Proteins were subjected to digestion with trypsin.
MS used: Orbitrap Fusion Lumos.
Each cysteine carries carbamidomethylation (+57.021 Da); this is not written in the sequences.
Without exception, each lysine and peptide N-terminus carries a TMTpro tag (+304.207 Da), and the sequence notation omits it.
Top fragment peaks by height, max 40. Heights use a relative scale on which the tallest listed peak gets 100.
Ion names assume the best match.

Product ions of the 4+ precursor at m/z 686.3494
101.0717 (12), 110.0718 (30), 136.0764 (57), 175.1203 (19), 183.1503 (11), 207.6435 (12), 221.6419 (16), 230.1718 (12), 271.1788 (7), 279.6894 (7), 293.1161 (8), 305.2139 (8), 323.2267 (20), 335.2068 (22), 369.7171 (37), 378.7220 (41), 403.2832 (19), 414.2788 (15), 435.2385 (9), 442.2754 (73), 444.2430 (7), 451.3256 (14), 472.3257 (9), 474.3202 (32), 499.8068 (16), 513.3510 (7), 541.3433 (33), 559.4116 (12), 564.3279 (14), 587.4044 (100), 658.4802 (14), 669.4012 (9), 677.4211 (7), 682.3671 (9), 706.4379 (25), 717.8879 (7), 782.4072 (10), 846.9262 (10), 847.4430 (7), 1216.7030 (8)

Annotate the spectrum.
175.1203 = y1 +R, 499.8068 = y5^2, 682.3671 = y8^2 +YSD, 717.8879 = y9^2 +A, 782.4072 = y10^2 +E, 846.9262 = y11^2 +E, 442.2754 = b1 +H, 221.6419 = b1^2, 541.3433 = b2 +V, 271.1788 = b2^2, 669.4012 = b3 +Q, 335.2068 = b3^2, 378.7220 = b4^2 +S, 444.2430 = b5^2 +M, 369.7171 = b4-H2O^2, 435.2385 = b5-H2O^2, 414.2788 = a1, 513.3510 = a2, 293.1161 = int YE, 101.0717 = immonium Q, 110.0718 = immonium H, 136.0764 = immonium Y, 305.2139 = whole tag

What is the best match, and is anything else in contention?
HVQSMYEEAYSDYLKDR [near certain]

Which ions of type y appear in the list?
y1, y5, y8, y9, y10 and y11.

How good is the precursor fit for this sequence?
With a calculated m/z of 686.3477, the error comes to +2.5 ppm.

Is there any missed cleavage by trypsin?
1 (after K15).

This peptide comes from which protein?
Tetraspanin-2 (Tspan2, Q922J6), residues 119 to 135.